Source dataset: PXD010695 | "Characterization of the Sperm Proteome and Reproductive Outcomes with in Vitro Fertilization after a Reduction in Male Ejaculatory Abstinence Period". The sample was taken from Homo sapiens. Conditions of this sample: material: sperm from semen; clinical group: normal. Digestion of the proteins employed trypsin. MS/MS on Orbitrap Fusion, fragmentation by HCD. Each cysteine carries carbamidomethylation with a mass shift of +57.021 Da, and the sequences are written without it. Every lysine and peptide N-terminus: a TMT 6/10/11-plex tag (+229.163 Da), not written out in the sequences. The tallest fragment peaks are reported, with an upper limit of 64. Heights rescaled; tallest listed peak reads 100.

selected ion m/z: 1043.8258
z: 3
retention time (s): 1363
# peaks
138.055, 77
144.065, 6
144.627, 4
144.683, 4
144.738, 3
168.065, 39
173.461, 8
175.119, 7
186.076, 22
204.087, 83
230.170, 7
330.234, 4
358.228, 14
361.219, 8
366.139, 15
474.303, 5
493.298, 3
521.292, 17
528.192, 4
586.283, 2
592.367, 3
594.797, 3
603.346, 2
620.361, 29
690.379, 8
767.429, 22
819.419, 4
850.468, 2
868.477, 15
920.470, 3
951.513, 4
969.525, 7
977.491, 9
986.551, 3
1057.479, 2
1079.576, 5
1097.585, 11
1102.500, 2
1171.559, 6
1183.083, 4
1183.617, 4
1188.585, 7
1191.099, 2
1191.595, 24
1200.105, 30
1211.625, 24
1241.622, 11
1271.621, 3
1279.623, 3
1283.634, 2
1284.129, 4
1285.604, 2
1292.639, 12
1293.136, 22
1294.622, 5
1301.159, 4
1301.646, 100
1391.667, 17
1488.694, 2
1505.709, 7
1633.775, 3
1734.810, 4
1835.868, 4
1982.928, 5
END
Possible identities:
1) QYVFTTQNPN(+730.26)GTESEISVR (prob. 90%)
Modified residues: an N-glycan of composition HexNAc2Hex2 on N10; Chemical formula: C129[13C]4H210N29[15N]O56; Monoisotopic mass: 3128.4612 Da; Error: -1.8 ppm; Backbone bonds with an ion: 16 of 18; Source protein: Equatorin (EQTN, Q9NQ60); Position in protein: 67-85; Taxon: Homo sapiens; Observed mass: 3128.456 Da; Order not fixed by the main ion series: P9-N10, S17-V18
Assigned peaks: y1 = 175.12, y3 = 361.22, y4 = 474.30, y5 = 603.35, y6 = 690.38, y7 = 819.42, y8 = 920.47, y9 = 977.49, y11 = 1188.59, y11++ = 594.80, b1 = 358.23, b2 = 521.29, b3 = 620.36, b4 = 767.43, b5 = 868.48, b6 = 969.53, b7 = 1097.59, b8 = 1211.63, y11-NH3 = 1171.56, y11-NH3++ = 586.28, y12-NH3 = 1285.60, b5-H2O = 850.47, b6-H2O = 951.51, b7-H2O = 1079.58, a1 = 330.23, a2 = 493.30, a3 = 592.37, ox HexNAc fragment = 138.06, ox HexNAc fragment = 144.07, ox HexNAc-2H2O = 168.07, ox HexNAc-H2O = 186.08, ox HexNAc = 204.09, ox HexHexNAc = 366.14, ox Hex2HexNAc = 528.19, Y0++ = 1200.11, Y1++ = 1301.65, cleaved tag = 230.17